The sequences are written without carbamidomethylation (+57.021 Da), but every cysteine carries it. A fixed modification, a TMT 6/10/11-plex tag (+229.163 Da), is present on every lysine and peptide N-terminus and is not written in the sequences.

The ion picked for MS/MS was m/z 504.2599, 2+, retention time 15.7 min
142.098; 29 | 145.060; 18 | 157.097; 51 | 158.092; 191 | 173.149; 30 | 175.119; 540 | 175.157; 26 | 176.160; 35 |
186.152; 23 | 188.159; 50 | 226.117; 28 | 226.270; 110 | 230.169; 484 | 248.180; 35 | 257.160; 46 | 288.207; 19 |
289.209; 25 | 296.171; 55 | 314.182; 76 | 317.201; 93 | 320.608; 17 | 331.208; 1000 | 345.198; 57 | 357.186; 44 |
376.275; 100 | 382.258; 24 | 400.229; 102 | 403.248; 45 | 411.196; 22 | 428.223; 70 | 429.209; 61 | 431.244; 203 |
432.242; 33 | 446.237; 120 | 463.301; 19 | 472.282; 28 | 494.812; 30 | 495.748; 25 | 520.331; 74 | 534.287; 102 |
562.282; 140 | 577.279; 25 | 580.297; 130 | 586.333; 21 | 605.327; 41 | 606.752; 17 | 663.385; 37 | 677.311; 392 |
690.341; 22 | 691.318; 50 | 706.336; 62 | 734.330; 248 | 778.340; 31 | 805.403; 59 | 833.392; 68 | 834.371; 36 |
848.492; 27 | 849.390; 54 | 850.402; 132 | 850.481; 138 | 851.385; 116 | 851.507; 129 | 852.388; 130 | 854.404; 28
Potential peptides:
* SNMN[+0.9840]GVR | secure, 99%
PTMs: deamidation on N4 | Theoretical neutral mass: 1006.5069 Da | Mass error: -1.6 ppm | Bonds covered: 6 of 6 | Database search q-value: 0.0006 | Organism: Homo sapiens | Order not shown by the fragments: none
Ions assigned:
y1 175.12
y3 331.21
y4 446.24
y5 577.28
y6 691.32
b1 317.20
b2 431.24
b3 562.28
b4 677.31
b5 734.33
b6 833.39
y1-NH3 158.09
y2-NH3 257.16
y3-NH3 314.18
y4-H2O 428.22
y4-NH3 429.21
a1 289.21
a2 403.25
a3 534.29
a5 706.34
a6 805.40
prec-NH3^2 495.75
internal GV 157.10
cleaved tag 230.17

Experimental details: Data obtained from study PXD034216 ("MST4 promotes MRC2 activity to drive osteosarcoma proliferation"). The sample was obtained from Homo sapiens. Experimental condition: strain: SaOS-2; material: osteosarcoma cells; tmt mix: MST4 overexpression and empty vector control, three replicates each. Protease used: trypsin. The instrument in this experiment was Orbitrap Fusion; ions were fragmented by HCD.